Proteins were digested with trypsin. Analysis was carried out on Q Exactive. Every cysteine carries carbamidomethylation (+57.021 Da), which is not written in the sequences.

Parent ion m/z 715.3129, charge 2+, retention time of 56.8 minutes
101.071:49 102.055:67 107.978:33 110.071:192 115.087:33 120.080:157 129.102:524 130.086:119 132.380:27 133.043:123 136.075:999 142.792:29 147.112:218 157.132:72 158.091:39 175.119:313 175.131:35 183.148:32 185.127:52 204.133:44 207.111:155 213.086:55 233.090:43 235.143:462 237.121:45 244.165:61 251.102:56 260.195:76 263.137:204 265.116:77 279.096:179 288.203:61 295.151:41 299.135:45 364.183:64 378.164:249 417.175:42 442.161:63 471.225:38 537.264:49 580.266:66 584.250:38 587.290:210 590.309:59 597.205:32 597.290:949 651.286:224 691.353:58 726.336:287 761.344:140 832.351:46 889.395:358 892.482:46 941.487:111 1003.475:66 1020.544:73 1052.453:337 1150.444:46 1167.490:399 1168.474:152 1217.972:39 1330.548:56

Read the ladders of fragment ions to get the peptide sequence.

Neutral mass 1428.611 Da (precursor m/z 715.3129, 2+).

Here is the y series, read from the C-terminus and starting from water plus a proton (19.018):
y1 175.119: +156.101 = R
y(n) 597.290: +422.171 = an unassigned stretch
y(n) 726.336: +129.046 = E
y(n) 889.395: +163.059 = Y
y(n) 1052.453: +163.058 = Y
y(n) 1167.490: +115.037 = D
y(n) 1330.548: +163.058 = Y
Last y ion to whole peptide (MH+): 99.07 = V

The b-ion series, read from the N-terminus, with a start of 1.007 (one proton):
b2 263.137: +262.130 = a mass that would fit V + Y
b3 378.164: +115.027 = D

Partial sequence: VYDYYE[422.171 Da]R.

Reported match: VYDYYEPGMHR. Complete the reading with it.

422.171 Da is PGMH, whose residues add up to 422.174.
Calculated mass 1428.613 Da; observed 1428.611 Da.

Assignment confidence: 0.99
Labelled peaks:
* 136.075 = imm. Y
* 597.290 = y5
* 235.143 = a2
* 1167.490 = y9
* 889.395 = y7
* 1052.453 = y8
* 175.119 = y1
* 726.336 = y6
* 378.164 = b3
* 263.137 = b2
* 110.071 = imm. H
* 279.096 = int. YD
* 102.055 = imm. E
* 580.266 = y5-NH3
* 442.161 = int. YDY
* 1330.548 = y10
* 251.102 = int. YD-CO
* 1150.444 = y9-NH3
* 295.151 = y2-NH3
* 158.091 = y1-NH3
* 584.250 = y9++